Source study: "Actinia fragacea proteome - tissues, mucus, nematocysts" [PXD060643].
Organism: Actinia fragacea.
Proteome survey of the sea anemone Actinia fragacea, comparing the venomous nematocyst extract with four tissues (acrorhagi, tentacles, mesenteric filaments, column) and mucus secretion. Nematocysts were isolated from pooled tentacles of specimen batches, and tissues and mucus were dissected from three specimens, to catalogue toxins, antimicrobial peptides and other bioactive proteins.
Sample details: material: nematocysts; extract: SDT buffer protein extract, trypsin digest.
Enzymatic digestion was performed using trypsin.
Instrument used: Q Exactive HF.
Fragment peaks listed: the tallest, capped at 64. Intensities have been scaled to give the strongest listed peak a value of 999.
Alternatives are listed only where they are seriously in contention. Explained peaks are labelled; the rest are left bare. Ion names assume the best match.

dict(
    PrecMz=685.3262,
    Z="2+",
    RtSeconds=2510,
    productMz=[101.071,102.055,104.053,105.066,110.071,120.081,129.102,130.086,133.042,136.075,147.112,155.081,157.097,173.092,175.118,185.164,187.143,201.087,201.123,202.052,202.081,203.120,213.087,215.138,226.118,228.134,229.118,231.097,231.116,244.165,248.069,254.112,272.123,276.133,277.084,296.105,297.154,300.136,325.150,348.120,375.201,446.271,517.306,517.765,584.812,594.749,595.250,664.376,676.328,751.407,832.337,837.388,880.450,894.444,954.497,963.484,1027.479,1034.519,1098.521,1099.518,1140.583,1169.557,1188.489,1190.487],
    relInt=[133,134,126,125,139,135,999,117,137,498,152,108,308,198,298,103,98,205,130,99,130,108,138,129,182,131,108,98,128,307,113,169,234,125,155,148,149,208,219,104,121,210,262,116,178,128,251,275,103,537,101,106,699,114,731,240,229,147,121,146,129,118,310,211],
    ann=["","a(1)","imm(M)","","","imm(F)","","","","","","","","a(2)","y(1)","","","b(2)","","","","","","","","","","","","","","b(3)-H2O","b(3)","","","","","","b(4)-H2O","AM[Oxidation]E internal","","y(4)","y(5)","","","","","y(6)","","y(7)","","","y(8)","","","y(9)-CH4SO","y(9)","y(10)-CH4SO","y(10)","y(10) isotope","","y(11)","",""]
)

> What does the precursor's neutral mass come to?
The value is 1368.638 Da, the product of (m/z − 1.00728) and 2.

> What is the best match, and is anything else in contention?
EAAAM[Oxidation]ESFASALR 0.99

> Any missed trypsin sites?
None present.

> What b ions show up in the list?
b2 and b3.

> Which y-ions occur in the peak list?
y1, y4, y5, y6, y7, y8, y9, y10 and y11.